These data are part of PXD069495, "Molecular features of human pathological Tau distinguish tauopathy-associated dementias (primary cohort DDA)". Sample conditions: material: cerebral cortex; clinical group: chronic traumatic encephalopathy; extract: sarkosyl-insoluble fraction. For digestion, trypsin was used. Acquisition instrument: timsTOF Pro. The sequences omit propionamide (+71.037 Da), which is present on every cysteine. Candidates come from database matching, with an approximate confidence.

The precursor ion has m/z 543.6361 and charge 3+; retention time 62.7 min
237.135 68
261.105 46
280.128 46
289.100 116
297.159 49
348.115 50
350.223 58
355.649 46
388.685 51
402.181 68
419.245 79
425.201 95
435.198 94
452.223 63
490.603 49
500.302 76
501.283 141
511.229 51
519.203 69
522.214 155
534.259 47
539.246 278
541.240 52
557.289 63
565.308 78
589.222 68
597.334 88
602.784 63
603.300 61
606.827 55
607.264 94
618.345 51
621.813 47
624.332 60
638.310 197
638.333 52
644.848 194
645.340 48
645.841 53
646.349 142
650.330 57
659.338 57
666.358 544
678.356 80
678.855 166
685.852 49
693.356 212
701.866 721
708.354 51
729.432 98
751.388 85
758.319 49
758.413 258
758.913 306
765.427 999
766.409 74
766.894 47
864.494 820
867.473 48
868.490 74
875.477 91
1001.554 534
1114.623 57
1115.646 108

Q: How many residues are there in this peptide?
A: 13 amino acid residues.

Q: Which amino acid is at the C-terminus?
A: Arginine (R).

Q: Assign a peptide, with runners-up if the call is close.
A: LLNCLHVVTLYNR (near certain)

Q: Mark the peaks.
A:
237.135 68 internal-HV
261.105 46 ?
280.128 46 ?
289.100 116 ?
297.159 49 ?
348.115 50 ?
350.223 58 ?
355.649 46 ?
388.685 51 ?
402.181 68 internal-LNC
419.245 79 ?
425.201 95 ?
435.198 94 y3-NH3+
452.223 63 y3+
490.603 49 ?
500.302 76 ?
501.283 141 y8++
511.229 51 ?
519.203 69 ?
522.214 155 ?
534.259 47 ?
539.246 278 ?
541.240 52 ?
557.289 63 ?
565.308 78 y4+
589.222 68 ?
597.334 88 ?
602.784 63 ?
603.300 61 ?
606.827 55 ?
607.264 94 ?
618.345 51 ?
621.813 47 ?
624.332 60 ?
638.310 197 ?
638.333 52 ?
644.848 194 y10++
645.340 48 ?
645.841 53 ?
646.349 142 ?
650.330 57 ?
659.338 57 ?
666.358 544 y5+
678.356 80 ?
678.855 166 ?
685.852 49 ?
693.356 212 y11-NH3++
701.866 721 y11++
708.354 51 ?
729.432 98 ?
751.388 85 ?
758.319 49 ?
758.413 258 y12++
758.913 306 y12++ isotope
765.427 999 y6+
766.409 74 ?
766.894 47 ?
864.494 820 y7+
867.473 48 ?
868.490 74 ?
875.477 91 ?
1001.554 534 y8+
1114.623 57 y9+
1115.646 108 ?

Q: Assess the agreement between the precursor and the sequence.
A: Computed m/z 543.6362, giving -0.2 ppm error.

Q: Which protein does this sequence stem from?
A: Glycogen phosphorylase, brain form (PYGB, P11216), residues 578 to 590.